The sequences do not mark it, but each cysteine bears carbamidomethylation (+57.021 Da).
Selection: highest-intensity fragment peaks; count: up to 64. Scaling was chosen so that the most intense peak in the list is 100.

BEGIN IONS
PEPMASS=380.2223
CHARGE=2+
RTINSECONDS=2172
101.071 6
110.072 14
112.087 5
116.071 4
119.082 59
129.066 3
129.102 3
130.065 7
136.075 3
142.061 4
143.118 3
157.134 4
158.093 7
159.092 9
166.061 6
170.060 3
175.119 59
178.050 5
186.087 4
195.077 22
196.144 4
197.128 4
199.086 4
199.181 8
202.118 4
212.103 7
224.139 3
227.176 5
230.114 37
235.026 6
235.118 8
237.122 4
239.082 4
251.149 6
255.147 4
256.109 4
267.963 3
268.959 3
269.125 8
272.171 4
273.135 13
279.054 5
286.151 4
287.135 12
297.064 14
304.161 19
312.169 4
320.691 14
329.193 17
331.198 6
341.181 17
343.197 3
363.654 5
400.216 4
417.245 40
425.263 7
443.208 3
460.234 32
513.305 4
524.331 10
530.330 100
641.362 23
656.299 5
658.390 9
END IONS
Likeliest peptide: TGALLER - about even; else TGAIIER - about even
Leucine and isoleucine cannot be told apart here.
Observed mass: 758.430 Da
Labelled peaks for the first candidate:
530.330: y4
175.119: y1
417.245: y3
230.114: b3
641.362: y6-NH3
304.161: y2
320.691: y6-H2O 2+
287.135: y2-NH3
658.390: y6
199.181: internal LL-CO
212.103: b3-H2O
158.093: y1-NH3
101.071: internal GA-CO
112.087: Imm-R-NH3
227.176: internal LL
286.151: y2-H2O
400.216: y3-NH3
513.305: y4-NH3
202.118: a3
129.066: internal GA
343.197: b4

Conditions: Digestion: trypsin. Instrument: Q Exactive HF, HCD.